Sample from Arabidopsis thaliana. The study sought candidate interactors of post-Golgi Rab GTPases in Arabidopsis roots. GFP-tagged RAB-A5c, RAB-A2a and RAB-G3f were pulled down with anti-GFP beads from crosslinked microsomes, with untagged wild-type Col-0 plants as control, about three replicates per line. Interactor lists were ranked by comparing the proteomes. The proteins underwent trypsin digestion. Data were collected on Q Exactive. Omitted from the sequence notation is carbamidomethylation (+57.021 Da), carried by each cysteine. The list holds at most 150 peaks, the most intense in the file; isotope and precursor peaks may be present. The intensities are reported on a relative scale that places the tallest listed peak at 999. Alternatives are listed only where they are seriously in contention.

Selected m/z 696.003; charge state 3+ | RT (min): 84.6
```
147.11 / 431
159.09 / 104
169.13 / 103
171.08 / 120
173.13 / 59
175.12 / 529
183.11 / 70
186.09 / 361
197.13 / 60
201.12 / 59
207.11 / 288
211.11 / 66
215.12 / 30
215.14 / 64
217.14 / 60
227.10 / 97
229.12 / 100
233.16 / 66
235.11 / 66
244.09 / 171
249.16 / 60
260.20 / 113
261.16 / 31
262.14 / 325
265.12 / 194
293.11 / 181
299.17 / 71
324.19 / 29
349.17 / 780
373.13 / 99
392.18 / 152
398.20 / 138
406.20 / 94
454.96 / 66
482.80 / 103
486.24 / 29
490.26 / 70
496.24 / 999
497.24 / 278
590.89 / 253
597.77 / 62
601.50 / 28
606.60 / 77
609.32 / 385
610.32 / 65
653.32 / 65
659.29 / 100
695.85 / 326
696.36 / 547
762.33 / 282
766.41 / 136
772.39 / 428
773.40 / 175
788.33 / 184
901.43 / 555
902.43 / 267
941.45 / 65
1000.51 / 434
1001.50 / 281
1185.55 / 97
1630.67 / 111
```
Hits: {"TSNLNEELGQVEYIFSDK": "99%"}
Modified residues: none
Calculated mass: 2084.9902 Da
Intensity explained: 65%
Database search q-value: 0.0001
Protein's organism: Arabidopsis thaliana
Identified fragments: 147.11 (y1); 171.08 (b2-H2O); 186.09 (int(GQ)); 201.12 (int(VE-CO)); 207.11 (int(FS-CO)); 211.11 (int(VE-H2O)); 229.12 (int(VE)); 233.16 (int(IF-CO)); 235.11 (int(FS)); 244.09 (int(NE)); 261.16 (int(IF)); 262.14 (y2); 265.12 (int(EY-CO)); 293.11 (int(EY)); 299.17 (int(LGQ)); 349.17 (y3); 373.13 (int(NEE)); 392.18 (int(VEY)); 398.20 (b4-H2O); 406.20 (int(EYI)); 496.24 (y4); 497.24 (y4+i); 609.32 (y5); 659.29 (b6); 772.39 (y6); 788.33 (b7); 901.43 (b8); 902.43 (b8+i); 1000.51 (y8); 1185.55 (b11)